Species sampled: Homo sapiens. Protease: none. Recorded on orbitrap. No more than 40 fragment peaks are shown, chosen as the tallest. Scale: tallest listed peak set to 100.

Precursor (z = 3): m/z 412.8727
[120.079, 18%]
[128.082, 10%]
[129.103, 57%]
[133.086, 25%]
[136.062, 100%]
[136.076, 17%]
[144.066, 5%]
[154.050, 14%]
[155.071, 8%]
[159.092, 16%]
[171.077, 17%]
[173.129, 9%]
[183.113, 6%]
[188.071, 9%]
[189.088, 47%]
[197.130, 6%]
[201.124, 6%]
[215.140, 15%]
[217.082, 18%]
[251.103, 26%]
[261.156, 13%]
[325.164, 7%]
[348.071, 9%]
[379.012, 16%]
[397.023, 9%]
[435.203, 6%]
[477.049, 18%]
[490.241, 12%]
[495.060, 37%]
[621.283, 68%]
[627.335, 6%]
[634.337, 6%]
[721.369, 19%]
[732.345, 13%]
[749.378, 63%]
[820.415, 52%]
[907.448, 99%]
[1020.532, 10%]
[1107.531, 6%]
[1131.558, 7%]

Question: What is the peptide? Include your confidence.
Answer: SELSAKMREW (almost certain)

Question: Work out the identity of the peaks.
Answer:
y3	490.241
y4	621.283
y5	749.378
y6	820.415
y7	907.448
y8	1020.532
b2	217.082
y5-NH3	732.345
y9-H2O	1131.558
a2	189.088
internal LS-CO	173.129
internal LS-H2O	183.113
internal LS	201.124
imm. W	159.092

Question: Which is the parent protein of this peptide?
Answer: Apolipoprotein C-I (APOC1, P02654), residues 58 to 67.

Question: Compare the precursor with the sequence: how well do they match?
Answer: Against the calculated m/z of 412.8729, the error is -0.5 ppm.